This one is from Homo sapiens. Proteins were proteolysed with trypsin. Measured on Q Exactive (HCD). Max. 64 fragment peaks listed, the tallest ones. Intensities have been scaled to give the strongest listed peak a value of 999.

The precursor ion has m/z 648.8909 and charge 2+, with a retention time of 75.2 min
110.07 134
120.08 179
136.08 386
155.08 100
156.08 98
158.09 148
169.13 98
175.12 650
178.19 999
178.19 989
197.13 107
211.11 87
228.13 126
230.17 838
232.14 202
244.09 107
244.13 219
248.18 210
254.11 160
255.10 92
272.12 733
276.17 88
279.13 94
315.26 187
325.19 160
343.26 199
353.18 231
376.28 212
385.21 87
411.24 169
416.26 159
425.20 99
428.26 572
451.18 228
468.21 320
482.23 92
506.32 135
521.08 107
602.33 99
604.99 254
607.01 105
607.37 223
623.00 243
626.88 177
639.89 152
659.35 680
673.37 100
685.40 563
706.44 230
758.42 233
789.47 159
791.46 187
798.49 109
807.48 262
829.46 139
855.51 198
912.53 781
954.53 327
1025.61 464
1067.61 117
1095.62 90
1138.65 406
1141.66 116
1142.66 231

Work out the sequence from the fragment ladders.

The precursor sits at m/z 648.8909 with charge 2+, so the neutral mass is 1295.767 Da.

For the y series, read from the C-terminus and start from water plus a proton (19.018):
y1 175.12: +156.10 = R
y2 276.17: +101.05 = T
y(n) 791.46: +515.29 = residues not identified by this step
y(n) 954.53: +163.07 = Y
Spacing between the final y ion and MH+: 342.24 = L/I with the terminal +229.16

Take a proton (1.007) as the start and read the b series from the N-terminus:
b1 343.26: +342.25 = L/I with the terminal +229.16
b2 506.32: +163.06 = Y
b3 607.37: +101.05 = T
b4 706.44: +99.07 = V
b5 807.48: +101.04 = T

b 807.48 plus y 276.17 differs from the neutral mass plus two protons by 214.13 = maybe L/I + T; order not shown

What the steps support is (tmt)-LYTVT[214.13 Da]TR; they leave the rest open. I and L are not distinguished.

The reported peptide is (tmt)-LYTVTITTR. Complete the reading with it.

214.13 Da is IT, whose residues add up to 214.132.
Calculated mass 1295.765 Da; observed 1295.767 Da.

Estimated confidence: 0.99
Peak labels: imm. Y at 136.08; y1-17 at 158.09; y1 at 175.12; intact tag at 230.17; y2 at 276.17; a1 at 315.26; b1 at 343.26; b2 at 506.32; b3 at 607.37; p-18(2+) at 639.89; b4 at 706.44; b5-18 at 789.47; y7 at 791.46; b5 at 807.48; y8 at 954.53